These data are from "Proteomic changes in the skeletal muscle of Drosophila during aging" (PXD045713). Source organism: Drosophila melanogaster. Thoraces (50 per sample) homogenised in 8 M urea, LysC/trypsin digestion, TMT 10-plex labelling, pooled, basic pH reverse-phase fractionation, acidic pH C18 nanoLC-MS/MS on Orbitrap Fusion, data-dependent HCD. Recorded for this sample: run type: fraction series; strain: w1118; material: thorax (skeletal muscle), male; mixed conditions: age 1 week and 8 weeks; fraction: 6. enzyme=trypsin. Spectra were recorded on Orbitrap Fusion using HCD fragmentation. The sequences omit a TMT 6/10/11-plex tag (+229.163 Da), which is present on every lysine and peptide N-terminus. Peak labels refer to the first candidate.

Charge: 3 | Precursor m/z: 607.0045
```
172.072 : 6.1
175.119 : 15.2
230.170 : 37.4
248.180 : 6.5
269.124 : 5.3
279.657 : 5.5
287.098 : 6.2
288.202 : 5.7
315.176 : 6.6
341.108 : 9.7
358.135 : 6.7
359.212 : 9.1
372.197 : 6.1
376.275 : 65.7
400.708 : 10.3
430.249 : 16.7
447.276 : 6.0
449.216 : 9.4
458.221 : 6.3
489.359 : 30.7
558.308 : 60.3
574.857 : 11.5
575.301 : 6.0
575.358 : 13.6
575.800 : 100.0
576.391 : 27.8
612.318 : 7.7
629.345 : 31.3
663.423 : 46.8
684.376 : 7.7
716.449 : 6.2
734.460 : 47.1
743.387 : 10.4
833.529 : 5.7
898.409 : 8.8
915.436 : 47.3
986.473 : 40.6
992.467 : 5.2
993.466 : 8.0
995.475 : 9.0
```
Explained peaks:
internal-NG 172.072
tag ion 230.170
internal-NGD 287.098
internal-ANGD 358.135
b1 359.212
y1 376.275
b2 430.249
y2 489.359
b3 558.308
y3 576.391
b4-NH3 612.318
b4 629.345
y4 663.423
y5-H2O 716.449
y5 734.460
b5 743.387
y6 833.529
b7-NH3 898.409
b7 915.436
b8 986.473
ID: EAQANGDAVASSIK [0.99]
Calculated monoisotopic mass: 1817.9889 Da | Explained intensity: 67% | Bond coverage: 12 of 13 | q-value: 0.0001 | Measured neutral mass: 1817.992 Da